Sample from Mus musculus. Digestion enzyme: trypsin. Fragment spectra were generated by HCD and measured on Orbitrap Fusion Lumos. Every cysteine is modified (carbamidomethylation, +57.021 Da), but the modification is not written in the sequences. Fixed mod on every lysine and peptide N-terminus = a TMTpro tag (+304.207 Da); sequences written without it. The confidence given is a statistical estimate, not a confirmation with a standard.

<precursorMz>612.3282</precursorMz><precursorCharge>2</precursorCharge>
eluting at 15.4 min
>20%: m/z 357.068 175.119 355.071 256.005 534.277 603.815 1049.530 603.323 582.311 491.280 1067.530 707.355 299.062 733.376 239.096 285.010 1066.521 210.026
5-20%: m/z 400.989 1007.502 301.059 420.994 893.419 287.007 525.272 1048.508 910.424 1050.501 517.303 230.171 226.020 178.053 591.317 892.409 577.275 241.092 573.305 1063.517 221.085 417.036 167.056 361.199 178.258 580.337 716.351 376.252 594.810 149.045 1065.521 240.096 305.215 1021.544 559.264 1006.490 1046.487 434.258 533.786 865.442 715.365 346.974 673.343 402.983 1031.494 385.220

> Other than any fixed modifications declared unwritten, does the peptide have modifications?
None to report.

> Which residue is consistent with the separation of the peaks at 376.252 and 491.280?
Gap of 115.028 observed, consistent with residue mass 115.027 for aspartate (D).

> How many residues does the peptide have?
A total of 7 residues.

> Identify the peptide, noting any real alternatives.
1. ADSEWRR	0.95

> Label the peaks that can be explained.
* 175.12 = y1
* 305.22 = cleaved tag
* 376.25 = b1
* 491.28 = b2
* 517.30 = y3
* 525.27 = b6++
* 559.26 = int SEWR
* 603.32 = precursor-H2O++
* 603.82 = precursor-NH3++
* 707.36 = b4
* 715.37 = y5-H2O
* 716.35 = y5-NH3
* 733.38 = y5
* 1021.54 = a6
* 1049.53 = b6

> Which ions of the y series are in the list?
y1, y3 and y5.